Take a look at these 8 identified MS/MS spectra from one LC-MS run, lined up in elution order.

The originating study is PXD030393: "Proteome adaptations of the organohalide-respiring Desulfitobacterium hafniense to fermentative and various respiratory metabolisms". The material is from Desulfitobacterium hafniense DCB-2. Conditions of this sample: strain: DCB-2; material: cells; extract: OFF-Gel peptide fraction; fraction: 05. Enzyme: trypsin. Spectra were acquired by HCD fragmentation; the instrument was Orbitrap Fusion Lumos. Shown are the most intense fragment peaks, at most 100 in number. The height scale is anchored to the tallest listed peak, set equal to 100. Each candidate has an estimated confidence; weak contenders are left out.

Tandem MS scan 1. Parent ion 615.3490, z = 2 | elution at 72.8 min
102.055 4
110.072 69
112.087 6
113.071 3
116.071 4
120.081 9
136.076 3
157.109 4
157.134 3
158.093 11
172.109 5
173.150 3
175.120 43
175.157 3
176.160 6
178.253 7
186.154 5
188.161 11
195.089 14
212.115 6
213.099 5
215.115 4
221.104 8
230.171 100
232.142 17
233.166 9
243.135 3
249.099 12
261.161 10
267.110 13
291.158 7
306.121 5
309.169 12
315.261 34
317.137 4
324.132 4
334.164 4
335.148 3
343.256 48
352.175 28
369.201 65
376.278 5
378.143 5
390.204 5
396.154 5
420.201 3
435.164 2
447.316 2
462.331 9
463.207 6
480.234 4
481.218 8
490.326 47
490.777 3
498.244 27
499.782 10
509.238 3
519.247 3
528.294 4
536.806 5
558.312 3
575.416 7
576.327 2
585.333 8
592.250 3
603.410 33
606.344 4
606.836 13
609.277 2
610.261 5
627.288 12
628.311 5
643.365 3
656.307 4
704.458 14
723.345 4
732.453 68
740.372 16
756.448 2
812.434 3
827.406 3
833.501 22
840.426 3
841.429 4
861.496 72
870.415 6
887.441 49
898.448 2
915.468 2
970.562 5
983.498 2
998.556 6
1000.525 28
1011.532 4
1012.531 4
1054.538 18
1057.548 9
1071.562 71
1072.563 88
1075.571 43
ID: (tmt)-LFLEEHGR (99%)
Assignments: immonium E at 102.055; immonium H at 110.072; immonium R-NH3 at 112.087; immonium F at 120.081; y1-H2O at 157.109; y1-NH3 at 158.093; y1 at 175.120; internal-HG at 195.089; y2-NH3 at 215.115; cleaved tag at 230.171; y2 at 232.142; internal-FL-CO at 233.166; internal-LE at 243.135; internal-EH-H2O at 249.099; internal-FL at 261.161; internal-EH at 267.110; internal-EHG-H2O at 306.121; a1 at 315.261; internal-EHG at 324.132; b1 at 343.256; y3-NH3 at 352.175; y3 at 369.201; internal-EEH-H2O at 378.143; internal-FLE at 390.204; internal-EEH at 396.154; a2 at 462.331; y4-H2O at 480.234; y4-NH3 at 481.218; b2 at 490.326; b6-H2O++ at 490.777; y4 at 498.244; b6++ at 499.782; internal-LEEH at 509.238; internal-FLEE at 519.247; b7++ at 528.294; a3 at 575.416; b3 at 603.410; precursor-H2O++ at 606.344; precursor-NH3++ at 606.836; y5-H2O at 609.277; y5-NH3 at 610.261; y5 at 627.288; a4 at 704.458; y6-NH3 at 723.345; b4 at 732.453; y6 at 740.372; a5 at 833.501; b5 at 861.496; y7-NH3 at 870.415; y7 at 887.441; a6 at 970.562; b6 at 998.556

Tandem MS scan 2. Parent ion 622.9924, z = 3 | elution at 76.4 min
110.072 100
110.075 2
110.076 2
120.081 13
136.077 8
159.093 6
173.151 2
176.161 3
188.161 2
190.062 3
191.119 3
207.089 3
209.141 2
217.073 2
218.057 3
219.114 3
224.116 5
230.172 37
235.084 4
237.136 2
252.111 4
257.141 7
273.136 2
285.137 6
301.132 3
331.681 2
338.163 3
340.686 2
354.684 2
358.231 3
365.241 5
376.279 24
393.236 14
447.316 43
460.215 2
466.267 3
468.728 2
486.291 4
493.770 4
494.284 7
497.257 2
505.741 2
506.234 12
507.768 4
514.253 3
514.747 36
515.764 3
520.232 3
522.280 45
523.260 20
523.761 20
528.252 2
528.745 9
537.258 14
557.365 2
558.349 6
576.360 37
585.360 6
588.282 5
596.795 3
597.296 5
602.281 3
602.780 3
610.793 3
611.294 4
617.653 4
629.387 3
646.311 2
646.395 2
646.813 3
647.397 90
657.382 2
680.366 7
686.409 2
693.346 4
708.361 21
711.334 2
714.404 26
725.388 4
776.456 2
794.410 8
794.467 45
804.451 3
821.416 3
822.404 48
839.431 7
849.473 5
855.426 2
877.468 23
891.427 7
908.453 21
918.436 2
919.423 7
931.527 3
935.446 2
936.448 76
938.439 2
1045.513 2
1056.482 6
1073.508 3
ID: (tmt)-YEWNNHFAEAK(tmt) (99%)
Assignments: immonium H at 110.072; immonium F at 120.081; immonium Y at 136.077; immonium W at 159.093; internal-FA-CO at 191.119; internal-FA at 219.114; internal-NH-CO at 224.116; cleaved tag at 230.172; internal-NH at 252.111; internal-HF-CO at 257.141; internal-WN-CO at 273.136; internal-HF at 285.137; internal-WN at 301.132; a1 at 365.241; y1 at 376.279; b1 at 393.236; y2 at 447.316; y6++ at 466.267; a2 at 494.284; b2 at 522.280; b6-H2O++ at 528.252; b6-NH3++ at 528.745; b6++ at 537.258; y3-H2O at 558.349; y3 at 576.360; b7-NH3++ at 602.281; b7-NH3++ isotope at 602.780; b7++ at 610.793; b7++ isotope at 611.294; y4-H2O at 629.387; b8++ at 646.311; y4 at 647.397; a3 at 680.366; b3 at 708.361; y5-H2O at 776.456; a4 at 794.410; y5 at 794.467; b4 at 822.404; a5 at 908.453; b5-H2O at 918.436; b5-NH3 at 919.423; y6 at 931.527; b5 at 936.448; a6 at 1045.513; b6-NH3 at 1056.482; b6 at 1073.508

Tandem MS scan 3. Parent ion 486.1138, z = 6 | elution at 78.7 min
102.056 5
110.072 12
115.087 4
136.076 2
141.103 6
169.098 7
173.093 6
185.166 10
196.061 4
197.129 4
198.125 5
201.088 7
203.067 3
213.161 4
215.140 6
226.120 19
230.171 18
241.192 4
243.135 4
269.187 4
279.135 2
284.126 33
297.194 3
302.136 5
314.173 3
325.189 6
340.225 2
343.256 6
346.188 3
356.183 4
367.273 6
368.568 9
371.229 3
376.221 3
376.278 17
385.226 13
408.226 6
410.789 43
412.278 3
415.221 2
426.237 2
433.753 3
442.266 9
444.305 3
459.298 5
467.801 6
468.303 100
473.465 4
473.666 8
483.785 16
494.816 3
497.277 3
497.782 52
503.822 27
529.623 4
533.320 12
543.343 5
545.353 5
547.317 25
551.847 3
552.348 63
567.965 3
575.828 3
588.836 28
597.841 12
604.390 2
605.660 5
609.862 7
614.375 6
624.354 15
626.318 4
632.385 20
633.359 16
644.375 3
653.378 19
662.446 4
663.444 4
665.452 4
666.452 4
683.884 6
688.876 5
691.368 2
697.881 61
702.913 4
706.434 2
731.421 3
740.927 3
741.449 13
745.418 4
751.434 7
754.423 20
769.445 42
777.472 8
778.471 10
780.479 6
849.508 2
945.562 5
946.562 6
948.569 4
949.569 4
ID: (tmt)-LTTSHPQVTAELVSDPADSK(tmt)K(tmt) (99%)
Assignments: immonium E at 102.056; immonium H at 110.072; internal-PA-CO at 141.103; internal-PA at 169.098; internal-TA at 173.093; internal-LV-CO at 185.166; internal-PQ-CO at 198.125; internal-AE at 201.088; internal-SD at 203.067; internal-LV at 213.161; internal-EL-CO at 215.140; internal-PQ at 226.120; cleaved tag at 230.171; internal-EL at 243.135; internal-DPA at 284.126; internal-TAE at 302.136; internal-AEL at 314.173; internal-PQV at 325.189; b1 at 343.256; y2++ at 367.273; y6+++ at 368.568; b5-H2O++ at 376.221; y1 at 376.278; b5++ at 385.226; y3++ at 410.789; internal-TAEL at 415.221; internal-PQVT at 426.237; b6++ at 433.753; b2 at 444.305; y4-H2O++ at 459.298; y4++ at 468.303; y5-H2O++ at 494.816; internal-PQVTA at 497.277; b7++ at 497.782; y5++ at 503.822; y6-H2O++ at 543.343; b3 at 545.353; b8++ at 547.317; y6++ at 552.348; b9-H2O++ at 588.836; b9++ at 597.841; a4 at 604.390; y7++ at 609.862; b4-H2O at 614.375; b10-H2O++ at 624.354; internal-PQVTAE at 626.318; b4 at 632.385; b10++ at 633.359; y8-H2O++ at 644.375; y8++ at 653.378; b11-H2O++ at 688.876; b11++ at 697.881; y9++ at 702.913; a5 at 741.449; b12-H2O++ at 745.418; b5-H2O at 751.434; b12++ at 754.423; b5 at 769.445

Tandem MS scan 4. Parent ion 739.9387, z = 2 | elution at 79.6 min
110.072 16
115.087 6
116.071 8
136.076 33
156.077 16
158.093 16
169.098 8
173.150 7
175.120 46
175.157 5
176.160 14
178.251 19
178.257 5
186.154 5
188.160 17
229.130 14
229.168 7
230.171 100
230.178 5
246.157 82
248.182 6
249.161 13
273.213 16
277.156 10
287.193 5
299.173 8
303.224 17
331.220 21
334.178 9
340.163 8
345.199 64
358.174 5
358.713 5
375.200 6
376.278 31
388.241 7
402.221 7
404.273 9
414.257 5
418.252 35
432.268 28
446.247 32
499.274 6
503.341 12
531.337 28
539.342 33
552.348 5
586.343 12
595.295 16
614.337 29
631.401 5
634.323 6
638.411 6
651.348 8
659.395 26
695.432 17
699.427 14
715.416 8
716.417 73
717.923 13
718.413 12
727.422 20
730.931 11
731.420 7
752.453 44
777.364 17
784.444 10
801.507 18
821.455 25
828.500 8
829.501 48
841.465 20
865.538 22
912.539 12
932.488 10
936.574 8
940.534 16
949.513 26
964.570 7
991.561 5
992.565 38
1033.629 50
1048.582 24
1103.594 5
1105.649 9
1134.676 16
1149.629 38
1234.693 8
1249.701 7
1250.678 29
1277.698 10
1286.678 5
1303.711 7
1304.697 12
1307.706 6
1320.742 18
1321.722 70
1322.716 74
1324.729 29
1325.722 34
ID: (tmt)-DTPALGGVYK(tmt) (99%)
Assignments: immonium Y at 136.076; cleaved tag at 230.171; internal-ALGG at 299.173; b1 at 345.199; y1 at 376.278; a2 at 418.252; b2 at 446.247; y2 at 539.342; a4 at 586.343; b4 at 614.337; y3 at 638.411; y4 at 695.432; a5 at 699.427; b5 at 727.422; precursor-H2O++ at 730.931; precursor-NH3++ at 731.420; y5 at 752.453; b6 at 784.444; b7 at 841.465; y6 at 865.538; a8 at 912.539; y7 at 936.574; b8 at 940.534; y8 at 1033.629; b9 at 1103.594; y9 at 1134.676
Probable second peptide in the scan: (tmt)-TTVQGIYIEAR [z=2] - y1 at 175.120; y2 at 246.157; y3 at 375.200; b2 at 432.268; b3 at 531.337; y5 at 651.348; b4 at 659.395; b5 at 716.417; y7 at 821.455; b6 at 829.501; y8 at 949.513; b7 at 992.565; y9 at 1048.582; b8 at 1105.649; y10 at 1149.629; b9 at 1234.693

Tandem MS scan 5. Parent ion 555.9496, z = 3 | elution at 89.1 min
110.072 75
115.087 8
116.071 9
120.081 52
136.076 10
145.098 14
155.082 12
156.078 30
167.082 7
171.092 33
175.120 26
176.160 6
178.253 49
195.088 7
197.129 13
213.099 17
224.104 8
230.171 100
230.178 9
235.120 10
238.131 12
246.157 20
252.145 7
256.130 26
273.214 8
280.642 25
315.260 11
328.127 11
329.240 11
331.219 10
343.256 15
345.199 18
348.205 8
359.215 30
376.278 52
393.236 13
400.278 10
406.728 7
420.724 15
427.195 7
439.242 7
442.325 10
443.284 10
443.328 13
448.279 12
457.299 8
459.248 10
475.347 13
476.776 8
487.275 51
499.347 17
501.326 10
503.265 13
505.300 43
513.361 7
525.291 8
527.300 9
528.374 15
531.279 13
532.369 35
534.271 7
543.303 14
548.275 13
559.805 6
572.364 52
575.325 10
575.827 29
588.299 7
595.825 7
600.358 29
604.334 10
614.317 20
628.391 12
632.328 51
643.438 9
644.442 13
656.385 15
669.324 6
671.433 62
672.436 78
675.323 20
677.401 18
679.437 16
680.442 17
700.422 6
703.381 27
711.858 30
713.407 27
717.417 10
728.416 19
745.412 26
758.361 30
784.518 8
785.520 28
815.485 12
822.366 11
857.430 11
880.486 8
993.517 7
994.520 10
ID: (tmt)-DWTLVM(ox)SEFHR (99%)
Assignments: immonium H at 110.072; immonium F at 120.081; y1 at 175.120; cleaved tag at 230.171; b1 at 345.199; y3 at 459.248; b2 at 531.279; a3 at 604.334; b3-H2O at 614.317; b3 at 632.328; y5 at 675.323; a4 at 717.417; b4 at 745.412; y6-CH4SO at 758.361; y6 at 822.366; y7-CH4SO at 857.430

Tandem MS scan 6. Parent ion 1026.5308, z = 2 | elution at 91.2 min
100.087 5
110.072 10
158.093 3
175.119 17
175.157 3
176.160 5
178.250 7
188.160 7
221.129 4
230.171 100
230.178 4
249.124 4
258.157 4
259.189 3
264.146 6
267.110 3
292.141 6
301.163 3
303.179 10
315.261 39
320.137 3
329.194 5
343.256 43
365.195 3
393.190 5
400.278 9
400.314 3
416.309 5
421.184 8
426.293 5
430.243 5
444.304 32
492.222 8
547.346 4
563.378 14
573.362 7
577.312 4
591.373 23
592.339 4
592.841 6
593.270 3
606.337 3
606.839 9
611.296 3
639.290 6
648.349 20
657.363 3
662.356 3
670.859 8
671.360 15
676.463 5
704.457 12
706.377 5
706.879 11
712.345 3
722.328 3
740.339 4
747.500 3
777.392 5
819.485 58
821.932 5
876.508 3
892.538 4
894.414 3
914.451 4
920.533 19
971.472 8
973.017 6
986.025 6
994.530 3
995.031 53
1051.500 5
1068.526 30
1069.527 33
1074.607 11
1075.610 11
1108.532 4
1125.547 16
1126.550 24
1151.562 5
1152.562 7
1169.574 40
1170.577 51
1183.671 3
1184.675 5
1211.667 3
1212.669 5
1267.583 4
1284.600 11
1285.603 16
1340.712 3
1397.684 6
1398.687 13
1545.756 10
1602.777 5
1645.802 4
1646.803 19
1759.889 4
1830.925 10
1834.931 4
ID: (tmt)-ITFLDTPGHEAFTAM(ox)R (99%)
Assignments: immonium H at 110.072; y1-NH3 at 158.093; y1 at 175.119; cleaved tag at 230.171; y2-CH4SO at 258.157; internal-PGH at 292.141; a1 at 315.261; y3-CH4SO at 329.194; b1 at 343.256; y3 at 393.190; a2 at 416.309; internal-PGHE at 421.184; b2-H2O at 426.293; y4-CH4SO at 430.243; b2 at 444.304; internal-PGHEA at 492.222; a3 at 563.378; b3-H2O at 573.362; y5-CH4SO at 577.312; b3 at 591.373; b9++ at 606.337; internal-PGHEAF at 639.290; y6-CH4SO at 648.349; b10++ at 670.859; a4 at 676.463; b4 at 704.457; b11++ at 706.377; y6 at 712.345; y7-CH4SO at 777.392; b5 at 819.485; a6 at 892.538; y8-CH4SO at 914.451; b6 at 920.533; y9-CH4SO at 971.472; precursor-CH4SO++ at 994.530; y10-CH4SO at 1068.526; y10-CH4SO isotope at 1069.527; b8 at 1074.607; b8 isotope at 1075.610; y11-CH4SO at 1169.574; y11-CH4SO isotope at 1170.577; a9 at 1183.671; b9 at 1211.667; b9 isotope at 1212.669; y12-CH4SO at 1284.600; y12-CH4SO isotope at 1285.603; b10 at 1340.712; y13-CH4SO at 1397.684; y15-CH4SO at 1645.802

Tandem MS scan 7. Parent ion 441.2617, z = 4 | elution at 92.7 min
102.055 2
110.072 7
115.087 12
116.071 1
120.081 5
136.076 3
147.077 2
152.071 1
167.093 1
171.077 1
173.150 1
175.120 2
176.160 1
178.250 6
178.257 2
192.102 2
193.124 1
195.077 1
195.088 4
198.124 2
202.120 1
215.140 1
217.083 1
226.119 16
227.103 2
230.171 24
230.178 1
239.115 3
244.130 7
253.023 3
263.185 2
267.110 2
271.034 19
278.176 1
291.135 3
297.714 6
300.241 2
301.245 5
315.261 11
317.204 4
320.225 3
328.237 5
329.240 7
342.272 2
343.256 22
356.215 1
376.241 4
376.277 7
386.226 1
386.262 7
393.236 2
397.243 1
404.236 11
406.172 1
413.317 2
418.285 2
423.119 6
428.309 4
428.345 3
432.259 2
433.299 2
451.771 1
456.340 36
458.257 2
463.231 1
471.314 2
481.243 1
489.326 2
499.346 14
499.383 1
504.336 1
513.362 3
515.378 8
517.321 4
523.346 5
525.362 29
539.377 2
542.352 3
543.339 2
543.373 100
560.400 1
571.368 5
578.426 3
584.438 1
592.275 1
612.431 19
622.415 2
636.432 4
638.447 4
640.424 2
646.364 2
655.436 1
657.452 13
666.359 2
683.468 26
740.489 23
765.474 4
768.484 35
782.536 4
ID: (tmt)-SSLELTHELFK(tmt) (90%)
Assignments: immonium E at 102.055; immonium H at 110.072; immonium F at 120.081; cleaved tag at 230.171; b1 at 317.204; a2 at 376.241; y1 at 376.277; b2-H2O at 386.226; b2 at 404.236; y5++ at 451.771; a3 at 489.326; b3 at 517.321; y2 at 523.346; y3 at 636.432; b4 at 646.364; y4 at 765.474

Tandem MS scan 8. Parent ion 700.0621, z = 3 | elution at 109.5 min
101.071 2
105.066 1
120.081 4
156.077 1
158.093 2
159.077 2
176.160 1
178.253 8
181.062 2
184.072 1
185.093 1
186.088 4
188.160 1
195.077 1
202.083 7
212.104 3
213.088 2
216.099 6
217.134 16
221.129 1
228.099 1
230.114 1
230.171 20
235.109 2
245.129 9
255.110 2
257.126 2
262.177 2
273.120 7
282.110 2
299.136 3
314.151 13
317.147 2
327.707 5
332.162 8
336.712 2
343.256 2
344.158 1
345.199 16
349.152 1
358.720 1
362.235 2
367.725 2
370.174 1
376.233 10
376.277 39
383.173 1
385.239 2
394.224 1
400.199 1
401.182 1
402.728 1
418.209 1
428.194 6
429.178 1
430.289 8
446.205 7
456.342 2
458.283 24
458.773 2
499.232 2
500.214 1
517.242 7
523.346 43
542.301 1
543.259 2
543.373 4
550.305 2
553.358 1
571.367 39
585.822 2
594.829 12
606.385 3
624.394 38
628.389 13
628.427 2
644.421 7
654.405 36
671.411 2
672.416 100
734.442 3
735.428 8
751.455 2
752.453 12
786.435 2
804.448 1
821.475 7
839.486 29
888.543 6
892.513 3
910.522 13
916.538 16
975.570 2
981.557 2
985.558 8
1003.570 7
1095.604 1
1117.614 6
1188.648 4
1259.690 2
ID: (tmt)-DLLTPFSNAASQTFK(tmt) (99%)
Assignments: immonium Q at 101.071; immonium F at 120.081; internal-NA-CO at 158.093; internal-AS at 159.077; internal-SN-H2O at 184.072; internal-NA at 186.088; internal-SN at 202.083; internal-QT-H2O at 212.104; internal-SQ at 216.099; internal-PF-CO at 217.134; internal-QT at 230.114; cleaved tag at 230.171; internal-FS at 235.109; internal-PF at 245.129; internal-SNA-H2O at 255.110; internal-NAA at 257.126; y2++ at 262.177; internal-SNA at 273.120; internal-SQT-H2O at 299.136; internal-PFS-H2O at 314.151; internal-SQT at 317.147; internal-PFS at 332.162; internal-SNAA at 344.158; b1 at 345.199; internal-FSN at 349.152; y4-H2O++ at 367.725; y1 at 376.277; a2 at 430.289; internal-PFSN at 446.205; b2 at 458.283; internal-PFSNA at 517.242; y2 at 523.346; a3 at 543.373; b3-H2O at 553.358; b3 at 571.367; y3-H2O at 606.385; y3 at 624.394; a4 at 644.421; b4-H2O at 654.405; b4 at 672.416; y4-H2O at 734.442; y4-NH3 at 735.428; b5-H2O at 751.455; y4 at 752.453; y5-H2O at 821.475; y5 at 839.486; a6 at 888.543; y6-H2O at 892.513; y6 at 910.522; b6 at 916.538; a7 at 975.570; y7 at 981.557; b7-H2O at 985.558; b7 at 1003.570; y8 at 1095.604; b8 at 1117.614; b9 at 1188.648; b10 at 1259.690